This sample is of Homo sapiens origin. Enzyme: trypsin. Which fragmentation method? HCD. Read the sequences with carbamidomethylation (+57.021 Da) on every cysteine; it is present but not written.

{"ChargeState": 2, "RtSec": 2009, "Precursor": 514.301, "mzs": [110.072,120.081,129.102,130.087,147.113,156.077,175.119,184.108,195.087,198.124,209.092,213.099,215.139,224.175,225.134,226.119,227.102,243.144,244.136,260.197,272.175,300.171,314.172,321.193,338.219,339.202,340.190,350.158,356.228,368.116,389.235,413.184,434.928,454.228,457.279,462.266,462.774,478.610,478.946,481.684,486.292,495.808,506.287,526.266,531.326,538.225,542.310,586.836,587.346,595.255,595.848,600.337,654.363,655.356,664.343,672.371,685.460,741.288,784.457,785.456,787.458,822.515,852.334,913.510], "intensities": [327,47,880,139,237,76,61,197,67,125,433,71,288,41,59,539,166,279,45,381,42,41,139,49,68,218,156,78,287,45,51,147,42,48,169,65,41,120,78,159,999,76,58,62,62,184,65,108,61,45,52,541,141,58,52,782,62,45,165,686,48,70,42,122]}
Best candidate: NKIWPEIK, 99%
Bonds covered: 7 of 7
Observed mass: 1026.587 Da
Residues whose order the peaks leave open: none
Explained peaks: y1-H2O at 129.10, y1-NH3 at 130.09, y1 at 147.11, internal PE-H2O at 209.09, b2-H2O at 225.13, b2-NH3 at 226.12, internal PE at 227.10, b2 at 243.14, y2 at 260.20, internal IW-CO at 272.18, internal IW at 300.17, b3-H2O at 338.22, b3-NH3 at 339.20, b3 at 356.23, y3 at 389.24, internal WPE at 413.18, y7^2 at 457.28, y4 at 486.29, internal IWPE at 526.27, b4 at 542.31, y5-H2O at 654.36, y5 at 672.37, y6 at 785.46